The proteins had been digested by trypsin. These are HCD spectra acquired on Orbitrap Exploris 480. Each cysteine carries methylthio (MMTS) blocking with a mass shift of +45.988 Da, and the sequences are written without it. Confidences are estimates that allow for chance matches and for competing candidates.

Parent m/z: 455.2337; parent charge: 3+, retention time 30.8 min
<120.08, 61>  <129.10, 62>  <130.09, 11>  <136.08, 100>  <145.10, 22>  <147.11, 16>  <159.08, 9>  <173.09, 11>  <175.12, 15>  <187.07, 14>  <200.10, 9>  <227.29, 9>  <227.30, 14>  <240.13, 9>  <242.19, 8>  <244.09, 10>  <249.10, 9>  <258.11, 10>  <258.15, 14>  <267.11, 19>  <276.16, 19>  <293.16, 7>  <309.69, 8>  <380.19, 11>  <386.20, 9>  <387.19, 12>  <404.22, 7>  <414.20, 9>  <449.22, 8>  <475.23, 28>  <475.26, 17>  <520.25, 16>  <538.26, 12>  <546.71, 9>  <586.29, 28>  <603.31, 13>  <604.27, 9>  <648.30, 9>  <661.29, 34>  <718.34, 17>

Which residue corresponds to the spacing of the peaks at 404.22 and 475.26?
The distance between the peaks is 71.04, which fits the residue mass of alanine (A), 71.04.

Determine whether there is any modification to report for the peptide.
Negative.

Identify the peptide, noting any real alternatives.
- LKQEFDQAQEK (99%)

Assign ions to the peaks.
147.11 y1, 276.16 y2, 404.22 y3, 475.26 y4, 603.31 y5, 718.34 y6, 242.19 b2, 129.10 y1-H2O, 130.09 y1-NH3, 258.15 y2-H2O, 386.20 y3-H2O, 387.19 y3-NH3, 586.29 y5-NH3, 293.16 y5-H2O²⁺, 120.08 immonium F

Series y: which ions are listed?
y1, y2, y3, y4, y5 and y6.

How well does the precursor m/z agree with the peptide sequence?
The theoretical value, m/z 455.2333, yields a relative error of +1.0 ppm.

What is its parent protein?
WIT1/2 N-terminal helical bundle domain-containing protein (AXX17_At2g28560, A0A178VW20), residues 874 to 884 (other genes whose proteins hold it: 4).